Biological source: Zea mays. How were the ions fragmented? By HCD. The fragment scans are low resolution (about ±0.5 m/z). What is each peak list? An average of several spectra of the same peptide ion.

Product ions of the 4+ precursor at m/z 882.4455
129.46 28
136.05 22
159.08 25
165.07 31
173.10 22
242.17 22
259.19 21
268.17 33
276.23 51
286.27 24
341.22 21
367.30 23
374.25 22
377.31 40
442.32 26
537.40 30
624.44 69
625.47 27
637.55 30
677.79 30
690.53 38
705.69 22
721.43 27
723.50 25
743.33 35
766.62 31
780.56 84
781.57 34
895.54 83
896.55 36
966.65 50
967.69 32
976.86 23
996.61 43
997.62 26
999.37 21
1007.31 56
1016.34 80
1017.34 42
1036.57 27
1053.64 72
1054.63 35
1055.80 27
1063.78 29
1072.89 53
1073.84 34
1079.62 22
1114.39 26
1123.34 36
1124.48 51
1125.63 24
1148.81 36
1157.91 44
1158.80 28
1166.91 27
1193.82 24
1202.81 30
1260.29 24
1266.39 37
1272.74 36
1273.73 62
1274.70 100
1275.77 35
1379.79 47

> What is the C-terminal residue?
That is lysine (K).

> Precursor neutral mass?
Mass (neutral) 3525.753 Da, computed as (m/z − 1.00728) × 4.

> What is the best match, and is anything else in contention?
FQQGTAIHIPYGRPTEFSITSAASADGVSYNLK
How sure: 99%
Alternative assignments: -

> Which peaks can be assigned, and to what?
374.25: y3 | 537.40: y4 | 624.44: y5 | 723.50: y6 | 780.56: y7 | 895.54: y8 | 966.65: y9 | 1053.64: y10 | 1266.39: y24^2 | 276.23: b2 | 442.32: b8^2 | 996.61: b9 | 1016.34: b18^2 | 677.79: b18^3 | 1072.89: b19^2 | 1123.34: b20^2 | 1166.91: b21^2 | 1036.57: y10-NH3 | 259.19: b2-NH3 | 1063.78: b19-H2O^2 | 1114.39: b20-H2O^2 | 136.05: immonium Y | 625.47: y5 iso1 | 781.57: y7 iso1 | 896.55: y8 iso1 | 967.69: y9 iso1 | 997.62: b9 iso1 | 1054.63: y10 iso1

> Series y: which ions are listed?
y3, y4, y5, y6, y7, y8, y9, y10 and y24.